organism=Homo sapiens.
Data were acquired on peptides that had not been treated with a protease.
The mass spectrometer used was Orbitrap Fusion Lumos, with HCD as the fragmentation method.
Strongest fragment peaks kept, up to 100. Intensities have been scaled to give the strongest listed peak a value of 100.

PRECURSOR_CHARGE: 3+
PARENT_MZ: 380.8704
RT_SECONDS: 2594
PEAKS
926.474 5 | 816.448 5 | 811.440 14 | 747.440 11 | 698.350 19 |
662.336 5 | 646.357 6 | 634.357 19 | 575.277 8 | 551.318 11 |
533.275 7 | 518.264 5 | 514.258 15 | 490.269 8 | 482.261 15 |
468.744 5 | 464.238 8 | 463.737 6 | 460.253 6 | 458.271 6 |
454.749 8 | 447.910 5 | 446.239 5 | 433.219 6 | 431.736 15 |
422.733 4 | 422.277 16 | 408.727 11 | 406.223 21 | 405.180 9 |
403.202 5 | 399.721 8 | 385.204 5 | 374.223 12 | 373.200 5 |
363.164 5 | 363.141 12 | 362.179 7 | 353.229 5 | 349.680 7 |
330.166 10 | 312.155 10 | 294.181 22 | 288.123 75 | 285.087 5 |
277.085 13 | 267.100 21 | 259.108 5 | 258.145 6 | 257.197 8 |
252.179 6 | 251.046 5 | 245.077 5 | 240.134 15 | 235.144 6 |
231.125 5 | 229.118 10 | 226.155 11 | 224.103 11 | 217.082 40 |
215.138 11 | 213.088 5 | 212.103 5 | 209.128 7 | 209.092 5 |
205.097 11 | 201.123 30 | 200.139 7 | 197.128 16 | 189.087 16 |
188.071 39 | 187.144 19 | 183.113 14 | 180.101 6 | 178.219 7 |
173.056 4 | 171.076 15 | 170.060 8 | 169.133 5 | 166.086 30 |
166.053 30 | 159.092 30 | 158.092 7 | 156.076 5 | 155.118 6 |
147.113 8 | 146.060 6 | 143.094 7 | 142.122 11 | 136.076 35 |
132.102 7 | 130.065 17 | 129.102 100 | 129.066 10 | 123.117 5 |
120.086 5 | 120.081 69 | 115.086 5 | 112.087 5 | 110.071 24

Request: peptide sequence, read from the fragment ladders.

Given a precursor m/z of 380.8704 and a charge of 3+, the neutral mass equals 1139.589 Da.

y-ion series, C-terminus onward, starting at 19.018 (water plus a proton):
y1 166.086: +147.068 = F
y2 294.181: +128.095 = K
y3 422.277: +128.096 = K
y4 551.318: +129.041 = E
y5 698.350: +147.032 = M(+15.99)
y6 811.440: +113.090 = L/I
y7 926.474: +115.034 = D
How far from the last y ion to MH+? 214.12 = a mass that would fit L/I + T

b series, reading in from the N-terminus, initial value a proton (1.007):
b2 215.138: +214.131 = a mass that would fit L/I + T
b3 330.166: +115.028 = D

So far the sequence reads [214.131 Da]DLM(ox)EKKF, with masses in place of the unread parts. Mass does not tell L from I, so L stands for either.

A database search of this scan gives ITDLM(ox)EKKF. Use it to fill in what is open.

The gap of 214.131 is IT, calculated 214.132.
Whole peptide: calculated 1139.590 Da, measured 1139.589.

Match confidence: secure
Fragment ions: 120.081 [F immonium]; 166.086 [y1]; 187.144 [a2]; 197.128 [b2-H2O]; 215.138 [b2]; 294.181 [y2]; 312.155 [b3-H2O]; 330.166 [b3]; 349.680 [y5++]; 374.223 [y6-CH4SO++]; 405.180 [int M(ox)EK]; 406.223 [y6++]; 422.277 [y3]; 431.736 [y7-CH4SO++]; 463.737 [y7++]; 482.261 [y8-CH4SO++]; 514.258 [y8++]; 518.264 [int LM(ox)EK]; 533.275 [int M(ox)EKK]; 551.318 [y4]; 634.357 [y5-CH4SO]; 698.350 [y5]; 747.440 [y6-CH4SO]; 811.440 [y6]; 926.474 [y7]